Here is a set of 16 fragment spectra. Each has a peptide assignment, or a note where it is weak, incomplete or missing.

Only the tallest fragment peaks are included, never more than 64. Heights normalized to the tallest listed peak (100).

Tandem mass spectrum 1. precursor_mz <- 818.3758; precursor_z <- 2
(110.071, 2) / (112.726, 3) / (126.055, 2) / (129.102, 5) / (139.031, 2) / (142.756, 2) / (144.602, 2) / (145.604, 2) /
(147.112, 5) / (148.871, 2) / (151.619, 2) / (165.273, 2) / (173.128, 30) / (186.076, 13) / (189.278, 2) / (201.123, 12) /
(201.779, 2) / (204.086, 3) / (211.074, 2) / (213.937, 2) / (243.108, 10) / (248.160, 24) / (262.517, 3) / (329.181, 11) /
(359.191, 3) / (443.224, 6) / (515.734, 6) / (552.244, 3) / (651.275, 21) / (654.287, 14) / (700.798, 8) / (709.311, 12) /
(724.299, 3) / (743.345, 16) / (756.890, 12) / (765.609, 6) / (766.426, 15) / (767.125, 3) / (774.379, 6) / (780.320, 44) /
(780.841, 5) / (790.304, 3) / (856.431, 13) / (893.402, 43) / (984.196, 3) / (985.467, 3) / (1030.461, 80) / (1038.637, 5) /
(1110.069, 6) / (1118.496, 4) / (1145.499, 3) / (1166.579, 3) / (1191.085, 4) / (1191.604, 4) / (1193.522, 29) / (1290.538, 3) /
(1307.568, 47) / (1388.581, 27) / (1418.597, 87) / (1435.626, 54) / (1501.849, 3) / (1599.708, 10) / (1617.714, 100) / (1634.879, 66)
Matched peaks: y1 +K 147.112 | y2 +T 248.160 | y5 +C[+57.0215]NE 651.275 | y6 +E 780.320 | y7 +L 893.402 | y8 +H 1030.461 | y8²⁺ 515.734 | y9 +Y 1193.522 | y10 +N 1307.568 | y10²⁺ 654.287 | y11 +Q 1435.626 | b2 +SI 201.123 | b3 +Q 329.181 | b4 +N 443.224 | b6 +YH 743.345 | b7 +L 856.431 | b8 +E 985.467 | b9 +C[+57.0215] 1145.499 | b11 +NE 1388.581 | y1-H2O 129.102 | y3-H2O 359.191 | y10-NH3 1290.538 | y11-NH3 1418.597 | y11-H2O²⁺ 709.311 | a2 173.128 | int QN 243.108 | Imm-H 110.071
Best hit: SIQNYHLEC[+57.0215]NETK, probability 99%
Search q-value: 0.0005; Protein's organism: Mus musculus; Peptide ends: one end was not made by the enzyme

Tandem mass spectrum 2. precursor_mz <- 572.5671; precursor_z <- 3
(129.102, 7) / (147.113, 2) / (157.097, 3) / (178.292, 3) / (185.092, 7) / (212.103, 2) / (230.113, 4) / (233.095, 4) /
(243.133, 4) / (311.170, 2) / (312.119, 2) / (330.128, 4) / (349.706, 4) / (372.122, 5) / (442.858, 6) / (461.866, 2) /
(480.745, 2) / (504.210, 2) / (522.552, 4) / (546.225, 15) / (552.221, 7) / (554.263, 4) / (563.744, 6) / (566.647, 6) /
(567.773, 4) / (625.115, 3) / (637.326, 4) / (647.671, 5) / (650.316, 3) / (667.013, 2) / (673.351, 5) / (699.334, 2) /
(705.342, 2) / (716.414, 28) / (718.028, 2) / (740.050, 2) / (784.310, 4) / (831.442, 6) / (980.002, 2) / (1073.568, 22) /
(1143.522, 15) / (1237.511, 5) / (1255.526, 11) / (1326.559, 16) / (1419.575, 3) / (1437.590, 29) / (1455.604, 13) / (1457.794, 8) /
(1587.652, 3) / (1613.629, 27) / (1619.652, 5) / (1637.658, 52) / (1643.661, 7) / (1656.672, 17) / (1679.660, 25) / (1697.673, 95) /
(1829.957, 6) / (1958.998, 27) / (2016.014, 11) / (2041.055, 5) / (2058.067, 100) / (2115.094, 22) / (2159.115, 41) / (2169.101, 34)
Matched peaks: y5 716.414 | y6 +D 831.442 | y7²⁺ +E 480.745 | y8 +L 1073.568 | y9 +E[+52.9115] 1255.526 | y10 +A 1326.559 | y10³⁺ 442.858 | y11 +E 1455.604 | y5-H2O²⁺ 349.706 | y9-H2O 1237.511 | y11-H2O 1437.590 | b3-H2O 372.122 | b5-H2O 625.115 | a2 233.095
Best hit: EMEAELEDERKQR with an iron(III) ion in place of three protons (+52.911 Da) (unlocalised), probability 90%
Protein's organism: Mus musculus

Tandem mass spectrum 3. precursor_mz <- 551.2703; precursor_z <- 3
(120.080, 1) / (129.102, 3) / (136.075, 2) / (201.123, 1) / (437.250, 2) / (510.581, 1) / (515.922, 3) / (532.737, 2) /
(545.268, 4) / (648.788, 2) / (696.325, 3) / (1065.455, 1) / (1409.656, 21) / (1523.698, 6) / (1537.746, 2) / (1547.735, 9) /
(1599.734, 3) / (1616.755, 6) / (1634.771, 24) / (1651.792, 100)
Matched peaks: y11²⁺ 648.788 | y12 +L 1409.656 | y13 +K 1537.746 | b9 1065.455 | y1-H2O 129.102 | y2-NH3 201.123 | y12-H2O²⁺ 696.325 | precursor-H2O³⁺ 545.268 | precursor 1651.792
Best hit: NKLNDLEEALQQAK, carrying a calcium ion in place of two protons (+37.947 Da) at an undetermined site, probability 40%

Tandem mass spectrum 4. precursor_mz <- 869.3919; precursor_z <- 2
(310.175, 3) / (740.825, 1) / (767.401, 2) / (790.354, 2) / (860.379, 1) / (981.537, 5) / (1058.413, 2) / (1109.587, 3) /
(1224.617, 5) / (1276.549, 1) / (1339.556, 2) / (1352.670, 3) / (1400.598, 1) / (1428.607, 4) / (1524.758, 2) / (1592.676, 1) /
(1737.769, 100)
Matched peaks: y2 +YK 310.175 | y11 1276.549 | y13²⁺ +GF 740.825 | y14²⁺ +V 790.354 | b10 1058.413 | b14 1428.607 | b13-H2O 1339.556 | precursor-H2O²⁺ 860.379 | precursor 1737.769
Best hit: SAVGFNEMEAPTTAYK and a sodium ion in place of a proton (+21.982 Da), position not fixed by the fragments, probability 40%

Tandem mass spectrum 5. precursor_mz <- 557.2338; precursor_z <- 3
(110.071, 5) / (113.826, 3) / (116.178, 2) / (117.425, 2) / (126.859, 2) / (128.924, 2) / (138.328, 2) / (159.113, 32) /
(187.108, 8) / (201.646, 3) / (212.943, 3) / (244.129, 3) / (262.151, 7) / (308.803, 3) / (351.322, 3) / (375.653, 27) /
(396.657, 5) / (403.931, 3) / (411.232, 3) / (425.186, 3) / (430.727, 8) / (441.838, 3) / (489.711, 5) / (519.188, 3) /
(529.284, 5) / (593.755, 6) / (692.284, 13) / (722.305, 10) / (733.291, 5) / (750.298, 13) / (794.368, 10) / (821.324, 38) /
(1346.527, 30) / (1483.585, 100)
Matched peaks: y2 +SR 262.151 | y6 692.284 | y7 +E 821.324 | y10²⁺ +EHV 593.755 | y11 +C[+57.0215] 1346.527 | y12 +H 1483.585 | b2 +SV 187.108 | b6 750.298 | b6²⁺ 375.653 | b7²⁺ +V 425.186 | b8²⁺ +E 489.711 | y12-H2O²⁺ 733.291 | a2 159.113 | a6 722.305 | Imm-H 110.071
Best hit: SVHC[+57.0215]EHVEDEGESR, probability 99%
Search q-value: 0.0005; Protein's organism: Mus musculus; Peptide ends: one end was not made by the enzyme

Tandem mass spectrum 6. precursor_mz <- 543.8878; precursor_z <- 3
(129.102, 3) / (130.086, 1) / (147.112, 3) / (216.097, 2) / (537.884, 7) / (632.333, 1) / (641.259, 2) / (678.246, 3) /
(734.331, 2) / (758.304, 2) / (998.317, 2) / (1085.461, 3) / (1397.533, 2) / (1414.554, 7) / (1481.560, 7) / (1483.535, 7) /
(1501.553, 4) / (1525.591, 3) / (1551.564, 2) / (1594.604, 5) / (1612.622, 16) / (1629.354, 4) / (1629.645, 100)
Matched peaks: y1 +K 147.112 | y6 632.333 | y13 1414.554 | y14²⁺ +T 758.304 | b2 +NT 216.097 | b9 998.317 | b14 1483.535 | y1-H2O 129.102 | y1-NH3 130.086 | y12-H2O²⁺ 641.259 | y13-NH3 1397.533 | precursor-H2O³⁺ 537.884 | precursor 1629.645
Best hit: NTDQASMPDNTAAQK and a calcium ion in place of two protons (+37.947 Da), position not fixed by the fragments, probability 40%

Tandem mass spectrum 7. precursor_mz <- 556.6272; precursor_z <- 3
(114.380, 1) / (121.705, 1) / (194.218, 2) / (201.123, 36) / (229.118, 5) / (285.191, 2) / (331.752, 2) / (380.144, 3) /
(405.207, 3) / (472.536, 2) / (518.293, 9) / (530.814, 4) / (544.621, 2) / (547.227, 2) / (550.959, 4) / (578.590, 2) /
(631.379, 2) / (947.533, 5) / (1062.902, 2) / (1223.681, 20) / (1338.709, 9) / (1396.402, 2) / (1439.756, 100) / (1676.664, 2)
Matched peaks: y3 +TER 405.207 | y4 +L 518.293 | y5 +I 631.379 | y7 +MK[+57.0215] 947.533 | y8²⁺ +L 530.814 | y9 +Y 1223.681 | y10 +D 1338.709 | y11 +T 1439.756 | b2 +DL 229.118 | a2 201.123 | int TDY 380.144
Best hit: DLTDYLMK[+57.0215]ILTER, probability 60%; DLTDYLM[+57.0215]KILTER, probability 15%
Positional isomers that this scan does not fully resolve.

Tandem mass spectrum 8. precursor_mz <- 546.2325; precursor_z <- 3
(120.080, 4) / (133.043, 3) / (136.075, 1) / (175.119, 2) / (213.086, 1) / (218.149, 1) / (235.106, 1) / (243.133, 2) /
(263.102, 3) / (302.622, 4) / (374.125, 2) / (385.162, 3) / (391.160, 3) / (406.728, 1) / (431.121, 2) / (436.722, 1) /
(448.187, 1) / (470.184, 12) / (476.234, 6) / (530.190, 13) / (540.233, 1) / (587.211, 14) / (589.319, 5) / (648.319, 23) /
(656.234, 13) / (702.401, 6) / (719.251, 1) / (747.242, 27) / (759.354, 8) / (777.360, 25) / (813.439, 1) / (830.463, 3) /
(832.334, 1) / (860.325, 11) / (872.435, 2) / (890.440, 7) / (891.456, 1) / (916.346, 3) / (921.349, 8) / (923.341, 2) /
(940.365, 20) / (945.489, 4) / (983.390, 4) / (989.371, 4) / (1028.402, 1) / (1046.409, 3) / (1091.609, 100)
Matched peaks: y2 +AK 218.149 | y4 +EE 476.234 | y6 +TA 648.319 | y7 +E 777.360 | y8 +L 890.440 | b4 431.121 | b5 +V 530.190 | b6 +G 587.211 | b7 +C[+57.0215] 747.242 | b8 +L 860.325 | b9 +E 989.371 | y7-H2O 759.354 | y8-H2O 872.435 | y8-H2O²⁺ 436.722 | b2-CH4SO 213.086 | a7 719.251 | a8 832.334 | precursor-H2O³⁺ 540.233 | Imm-C(cam) 133.043
Best hit: M[+15.9949]ED[-18.0106]GVGC[+57.0215]LETAEEAK, probability 50%; M[+15.9949]E[-18.0106]DGVGC[+57.0215]LETAEEAK, probability 40%
Positional isomers that this scan does not fully resolve.
Protein's organism: Mus musculus

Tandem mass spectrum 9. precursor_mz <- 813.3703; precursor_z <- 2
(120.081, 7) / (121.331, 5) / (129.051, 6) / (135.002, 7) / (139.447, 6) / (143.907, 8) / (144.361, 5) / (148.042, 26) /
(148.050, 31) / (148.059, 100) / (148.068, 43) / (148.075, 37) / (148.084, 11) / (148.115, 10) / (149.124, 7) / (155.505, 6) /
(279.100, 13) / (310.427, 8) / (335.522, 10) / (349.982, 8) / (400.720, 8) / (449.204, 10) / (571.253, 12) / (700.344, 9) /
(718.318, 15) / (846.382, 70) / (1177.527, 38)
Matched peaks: y1 +E 148.059 | y2 +M 279.100 | y4 +LG 449.204 | b5 571.253 | b6 +F 718.318 | b7 +Q 846.382 | b10 +PSF 1177.527 | Imm-F 120.081
Best hit: C[+57.0215]PEALFQPSFLGME, probability 90%
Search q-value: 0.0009; Peptide ends: one end was not made by the enzyme

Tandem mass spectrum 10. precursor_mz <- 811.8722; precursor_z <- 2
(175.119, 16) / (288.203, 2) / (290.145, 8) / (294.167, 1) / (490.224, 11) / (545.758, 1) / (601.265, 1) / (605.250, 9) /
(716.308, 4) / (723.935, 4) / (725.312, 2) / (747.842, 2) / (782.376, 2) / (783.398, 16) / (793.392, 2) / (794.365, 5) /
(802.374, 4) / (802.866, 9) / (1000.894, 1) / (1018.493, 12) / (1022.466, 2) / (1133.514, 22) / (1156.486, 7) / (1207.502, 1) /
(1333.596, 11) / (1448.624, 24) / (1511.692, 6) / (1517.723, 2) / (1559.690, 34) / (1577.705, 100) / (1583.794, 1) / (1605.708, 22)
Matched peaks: no ion series assigned
Best hit: no reliable match

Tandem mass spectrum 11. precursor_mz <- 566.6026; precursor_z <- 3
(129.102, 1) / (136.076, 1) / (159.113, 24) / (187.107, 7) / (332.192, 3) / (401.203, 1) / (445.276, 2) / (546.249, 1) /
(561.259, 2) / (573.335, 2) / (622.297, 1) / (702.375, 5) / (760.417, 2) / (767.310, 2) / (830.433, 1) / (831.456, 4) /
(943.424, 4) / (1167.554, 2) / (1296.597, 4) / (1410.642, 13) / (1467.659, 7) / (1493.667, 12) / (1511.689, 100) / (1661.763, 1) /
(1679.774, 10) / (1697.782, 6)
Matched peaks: y4 332.192 | y5 +L 445.276 | y6 +Q 573.335 | y7 +E 702.375 | y8 +Q 830.433 | y11 +D[+21.9819]VT 1167.554 | y12 +E 1296.597 | y13 +N 1410.642 | y14 +T 1511.689 | b2 +SV 187.107 | b7 767.310 | y1-H2O 129.102 | y14-H2O 1493.667 | a2 159.113 | precursor 1697.782
Best hit: SVTNEDVTQEQLGGAK + a sodium ion in place of a proton (+21.982 Da) (site open), probability 90%
Protein's organism: Mus musculus

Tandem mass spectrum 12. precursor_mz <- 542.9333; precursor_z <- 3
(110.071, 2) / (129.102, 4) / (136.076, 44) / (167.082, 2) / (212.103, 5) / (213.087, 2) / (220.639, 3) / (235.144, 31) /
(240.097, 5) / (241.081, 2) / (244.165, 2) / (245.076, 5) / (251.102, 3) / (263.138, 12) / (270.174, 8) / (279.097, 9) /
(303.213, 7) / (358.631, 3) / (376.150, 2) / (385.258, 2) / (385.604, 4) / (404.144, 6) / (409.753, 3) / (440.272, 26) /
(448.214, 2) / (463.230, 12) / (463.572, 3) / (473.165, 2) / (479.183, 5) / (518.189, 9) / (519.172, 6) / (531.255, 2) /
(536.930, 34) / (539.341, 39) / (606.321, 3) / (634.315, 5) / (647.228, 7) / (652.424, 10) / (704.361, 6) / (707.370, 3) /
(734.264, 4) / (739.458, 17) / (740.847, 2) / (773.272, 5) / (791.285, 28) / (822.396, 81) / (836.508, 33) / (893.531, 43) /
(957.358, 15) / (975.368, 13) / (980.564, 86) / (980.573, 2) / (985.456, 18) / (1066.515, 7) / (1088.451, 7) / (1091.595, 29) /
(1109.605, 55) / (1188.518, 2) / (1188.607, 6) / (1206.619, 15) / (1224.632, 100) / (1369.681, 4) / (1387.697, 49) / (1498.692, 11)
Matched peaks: y2 +RK 303.213 | y3 +H 440.272 | y3²⁺ 220.639 | y4 +V 539.341 | y4²⁺ 270.174 | y5 +I 652.424 | y6 +S 739.458 | y7 +P 836.508 | y8 +G 893.531 | y9 +S 980.564 | y10 +E[-18.0106] 1091.595 | y11 +D 1206.619 | y12 +Y 1369.681 | b5 647.228 | b6 +S 734.264 | b7 +G 791.285 | b9 +PS 975.368 | b10 +I 1088.451 | b13²⁺ +VHR 740.847 | y1-H2O 129.102 | y7-H2O²⁺ 409.753 | y11-H2O 1188.607 | b2-H2O 240.097 | b2-NH3 241.081 | b3-NH3 404.144 | b4-H2O 518.189 | b4-NH3 519.172 | b7-H2O 773.272 | b9-H2O 957.358 | precursor-H2O³⁺ 536.930 | int YD-CO 251.102 | int YD 279.097 | Imm-H 110.071 | Imm-Y 136.076
Best hit: QEYDE[-18.0106]SGPSIVHRK, probability 65%; QEYD[-18.0106]ESGPSIVHRK, probability 20%
Positional isomers that this scan does not fully resolve.

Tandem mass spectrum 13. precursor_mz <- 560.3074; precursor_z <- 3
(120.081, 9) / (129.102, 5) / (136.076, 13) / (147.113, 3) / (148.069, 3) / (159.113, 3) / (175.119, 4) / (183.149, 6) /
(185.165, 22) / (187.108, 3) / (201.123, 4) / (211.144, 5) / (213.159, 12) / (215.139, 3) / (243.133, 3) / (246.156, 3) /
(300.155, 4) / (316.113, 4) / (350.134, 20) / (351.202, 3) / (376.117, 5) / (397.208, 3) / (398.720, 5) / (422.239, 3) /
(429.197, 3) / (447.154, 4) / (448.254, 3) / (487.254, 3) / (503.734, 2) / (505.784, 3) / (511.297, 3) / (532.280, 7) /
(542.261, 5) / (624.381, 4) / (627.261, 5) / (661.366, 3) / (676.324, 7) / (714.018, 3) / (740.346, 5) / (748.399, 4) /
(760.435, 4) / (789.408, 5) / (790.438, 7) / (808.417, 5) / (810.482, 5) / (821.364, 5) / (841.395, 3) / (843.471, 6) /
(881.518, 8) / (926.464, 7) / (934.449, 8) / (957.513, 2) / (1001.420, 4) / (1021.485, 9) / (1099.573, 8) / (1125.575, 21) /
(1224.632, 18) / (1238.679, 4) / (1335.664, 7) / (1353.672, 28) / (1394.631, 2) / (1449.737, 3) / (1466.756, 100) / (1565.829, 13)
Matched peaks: y1 +R 175.119 | y6 676.324 | y7 +L 789.408 | y8 +H 926.464 | y11 +VAQ 1224.632 | y12 +E 1353.672 | y13 +L 1466.756 | y14 +V 1565.829 | b2 +LV 213.159 | y12-H2O 1335.664 | y13-NH3 1449.737 | a2 185.165 | int TV 201.123 | int LE-CO 215.139 | int LE 243.133 | int EVA 300.155
Best hit: LVLEVAQHLGES[+27.9949]TVR, probability 45%; LVLEVAQHLGEST[+27.9949]VR, probability 40%
Positional isomers that this scan does not fully resolve.
Protein's organism: Mus musculus

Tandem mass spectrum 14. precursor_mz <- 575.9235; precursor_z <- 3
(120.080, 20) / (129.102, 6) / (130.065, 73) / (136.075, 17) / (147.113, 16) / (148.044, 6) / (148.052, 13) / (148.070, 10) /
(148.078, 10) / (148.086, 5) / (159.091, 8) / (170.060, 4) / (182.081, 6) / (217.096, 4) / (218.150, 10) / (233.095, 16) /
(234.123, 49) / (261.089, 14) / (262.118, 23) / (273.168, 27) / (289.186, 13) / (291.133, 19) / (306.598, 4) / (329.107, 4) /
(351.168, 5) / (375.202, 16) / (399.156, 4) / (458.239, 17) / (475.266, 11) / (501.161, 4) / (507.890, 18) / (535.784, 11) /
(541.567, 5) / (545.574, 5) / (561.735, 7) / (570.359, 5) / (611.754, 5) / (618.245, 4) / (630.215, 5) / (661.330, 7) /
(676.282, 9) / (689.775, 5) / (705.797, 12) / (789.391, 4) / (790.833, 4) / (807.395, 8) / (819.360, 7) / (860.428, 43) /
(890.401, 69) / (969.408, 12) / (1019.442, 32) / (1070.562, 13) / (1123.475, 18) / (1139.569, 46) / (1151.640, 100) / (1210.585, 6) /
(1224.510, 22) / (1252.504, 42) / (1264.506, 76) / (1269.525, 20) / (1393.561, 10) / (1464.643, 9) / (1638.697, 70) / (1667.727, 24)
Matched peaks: no ion series assigned
Best hit: unidentified

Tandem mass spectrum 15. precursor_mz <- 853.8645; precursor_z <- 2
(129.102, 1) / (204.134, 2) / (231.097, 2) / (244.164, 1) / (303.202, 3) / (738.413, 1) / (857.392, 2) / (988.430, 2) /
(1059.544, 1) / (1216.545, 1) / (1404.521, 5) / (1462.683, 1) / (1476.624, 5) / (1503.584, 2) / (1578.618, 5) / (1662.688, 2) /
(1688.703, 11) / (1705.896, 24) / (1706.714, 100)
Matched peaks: no ion series assigned
Best hit: no reliable match

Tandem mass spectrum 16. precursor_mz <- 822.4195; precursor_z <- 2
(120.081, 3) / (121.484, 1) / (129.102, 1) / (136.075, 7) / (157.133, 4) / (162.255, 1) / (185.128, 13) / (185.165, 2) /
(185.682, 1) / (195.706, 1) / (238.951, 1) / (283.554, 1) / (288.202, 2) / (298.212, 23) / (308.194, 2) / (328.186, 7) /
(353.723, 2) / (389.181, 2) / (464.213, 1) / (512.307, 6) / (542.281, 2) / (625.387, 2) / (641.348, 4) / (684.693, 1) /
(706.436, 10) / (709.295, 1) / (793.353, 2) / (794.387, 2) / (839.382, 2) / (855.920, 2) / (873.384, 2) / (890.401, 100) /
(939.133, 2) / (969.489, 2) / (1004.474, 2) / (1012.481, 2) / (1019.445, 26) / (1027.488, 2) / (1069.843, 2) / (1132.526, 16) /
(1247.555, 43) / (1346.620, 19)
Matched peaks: y7 793.353 | y8 +P 890.401 | y9 +E 1019.445 | y10 +L 1132.526 | y11 +D 1247.555 | y12 +V 1346.620 | b2 +AI 185.128 | b3 +L 298.212 | b5 +VD 512.307 | b6 +L 625.387 | a2 157.133 | int LVD 328.186
Best hit: AILVDLEPGTMDS[+27.9949]VR, probability 45%; AILVDLEPGT[+27.9949]MDSVR, probability 40%
Positional isomers that this scan does not fully resolve.

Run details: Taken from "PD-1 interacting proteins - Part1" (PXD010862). Sample source (organism): Mus musculus. Protease for the digest: trypsin. The measurements were made on Orbitrap Fusion Lumos. Fragment m/z values are singly charged equivalents where a charge could be assigned, and as recorded otherwise.